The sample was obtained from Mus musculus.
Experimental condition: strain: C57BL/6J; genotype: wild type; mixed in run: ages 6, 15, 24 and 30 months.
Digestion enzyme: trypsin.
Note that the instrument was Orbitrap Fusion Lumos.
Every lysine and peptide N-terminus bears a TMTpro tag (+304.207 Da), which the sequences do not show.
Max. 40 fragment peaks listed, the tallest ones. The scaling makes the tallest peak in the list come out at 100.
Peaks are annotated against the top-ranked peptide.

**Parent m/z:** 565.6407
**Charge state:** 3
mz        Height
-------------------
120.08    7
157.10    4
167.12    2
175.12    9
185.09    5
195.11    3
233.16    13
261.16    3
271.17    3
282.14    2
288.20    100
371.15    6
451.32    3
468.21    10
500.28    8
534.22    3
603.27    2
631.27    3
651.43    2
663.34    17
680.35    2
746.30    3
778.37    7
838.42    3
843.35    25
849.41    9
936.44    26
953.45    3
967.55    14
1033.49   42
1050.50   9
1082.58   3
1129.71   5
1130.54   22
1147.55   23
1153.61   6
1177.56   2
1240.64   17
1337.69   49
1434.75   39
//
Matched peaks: y1 175.12 | y2 288.20 | y4 500.28 | y5 663.34 | y6 778.37 | y7 849.41 | y8 936.44 | y9 1033.49 | y10 1130.54 | y2-NH3 271.17 | internal PS-CO 157.10 | internal PP-CO 167.12 | internal PS 185.09 | internal PP 195.11 | internal PPS 282.14 | internal PSAD 371.15 | internal PPSAD 468.21 | internal PSADY 534.22 | internal PPSADY 631.27 | imm(F) 120.08
Rank 1: LFPPSADYPDLR
Reliability: 0.99
Molecular formula: C73[13C]7H120N16[15N]2O22
Calculated monoisotopic mass: 1693.9000 Da
Share of listed intensity explained: 56%